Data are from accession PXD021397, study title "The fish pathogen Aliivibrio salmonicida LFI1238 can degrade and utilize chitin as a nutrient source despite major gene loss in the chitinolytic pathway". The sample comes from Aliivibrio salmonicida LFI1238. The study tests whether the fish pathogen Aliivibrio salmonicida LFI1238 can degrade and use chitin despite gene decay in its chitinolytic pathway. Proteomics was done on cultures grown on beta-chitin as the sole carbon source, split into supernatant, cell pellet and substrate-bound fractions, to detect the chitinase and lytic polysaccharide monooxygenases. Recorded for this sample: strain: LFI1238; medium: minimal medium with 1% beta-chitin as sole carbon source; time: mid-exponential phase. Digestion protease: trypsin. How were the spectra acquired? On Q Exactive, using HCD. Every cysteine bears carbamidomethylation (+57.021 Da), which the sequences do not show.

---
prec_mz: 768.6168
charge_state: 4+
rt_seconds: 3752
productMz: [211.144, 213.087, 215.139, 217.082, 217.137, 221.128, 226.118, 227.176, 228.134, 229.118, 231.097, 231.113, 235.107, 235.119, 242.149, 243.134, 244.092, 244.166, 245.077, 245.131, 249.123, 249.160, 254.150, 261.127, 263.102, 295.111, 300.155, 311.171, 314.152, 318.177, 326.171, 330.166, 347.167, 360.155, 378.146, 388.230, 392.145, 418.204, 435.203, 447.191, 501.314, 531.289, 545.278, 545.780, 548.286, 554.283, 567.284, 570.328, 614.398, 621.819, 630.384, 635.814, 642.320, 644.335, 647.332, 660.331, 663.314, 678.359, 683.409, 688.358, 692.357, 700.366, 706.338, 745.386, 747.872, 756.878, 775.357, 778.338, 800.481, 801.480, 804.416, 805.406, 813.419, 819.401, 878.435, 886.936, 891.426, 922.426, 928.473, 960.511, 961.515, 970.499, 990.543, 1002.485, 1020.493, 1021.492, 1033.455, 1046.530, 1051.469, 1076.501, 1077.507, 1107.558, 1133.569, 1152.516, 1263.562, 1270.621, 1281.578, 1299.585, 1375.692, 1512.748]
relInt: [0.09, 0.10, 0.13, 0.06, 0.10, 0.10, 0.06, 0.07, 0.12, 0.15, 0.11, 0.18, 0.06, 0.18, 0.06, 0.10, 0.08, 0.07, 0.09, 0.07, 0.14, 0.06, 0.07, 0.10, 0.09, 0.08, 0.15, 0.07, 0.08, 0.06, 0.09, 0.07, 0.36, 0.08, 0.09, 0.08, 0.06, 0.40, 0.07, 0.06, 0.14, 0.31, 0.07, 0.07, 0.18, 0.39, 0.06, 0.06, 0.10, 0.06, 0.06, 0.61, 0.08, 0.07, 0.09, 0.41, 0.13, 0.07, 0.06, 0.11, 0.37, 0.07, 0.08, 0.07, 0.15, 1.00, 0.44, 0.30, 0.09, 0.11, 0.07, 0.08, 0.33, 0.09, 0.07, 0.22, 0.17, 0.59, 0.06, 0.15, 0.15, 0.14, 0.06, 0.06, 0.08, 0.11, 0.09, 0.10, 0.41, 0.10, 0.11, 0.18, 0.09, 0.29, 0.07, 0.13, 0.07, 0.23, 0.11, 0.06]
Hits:
  HPERPYVLDYIELM[Oxidation]FTEFDELAGDR (99%)
Mass error: -0.0 ppm | Explained intensity: 65% | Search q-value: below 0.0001 | Protein's organism: Aliivibrio salmonicida | Neutral mass: 3070.438 Da | Order taken from the database: H1-P2, E3-D9, G23-R25
Peak assignments: b12++ = 756.878, b10++ = 635.814, y8 = 922.426, y7 = 775.357, y6 = 660.331, y9 = 1051.469, y4 = 418.204, b9++ = 554.283, b11++ = 692.357, y3 = 347.167, b13++ = 813.419, y5 = 531.289, y10 = 1152.516, y11 = 1299.585, b14++ = 886.936, b2 = 235.119, b9 = 1107.558, int(FT-H2O) = 231.113, b12-H2O++ = 747.872, int(LD) = 229.118, b5-H2O++ = 300.155, int(FT) = 249.123, int(IE-CO) = 215.139, b10 = 1270.621, int(TE) = 231.097, int(TE-H2O) = 213.087, int(FT-CO) = 221.128, int(IE) = 243.134, int(LM[Oxidation]) = 261.127, int(DE) = 245.077, y9-H2O = 1033.455, int(FD) = 263.102, y6-H2O = 642.320, int(AGD) = 244.092, int(M[Oxidation]F) = 295.111, b13-H2O++ = 804.416, b9-H2O++ M+1 = 545.780, b9-H2O++ = 545.278, y11-H2O = 1281.578, b12 = 1512.748, int(DE-CO) = 217.082, b16-NH3++ = 1002.485, int(FD-CO) = 235.107, int(LAG) = 242.149, int(EFD) = 392.145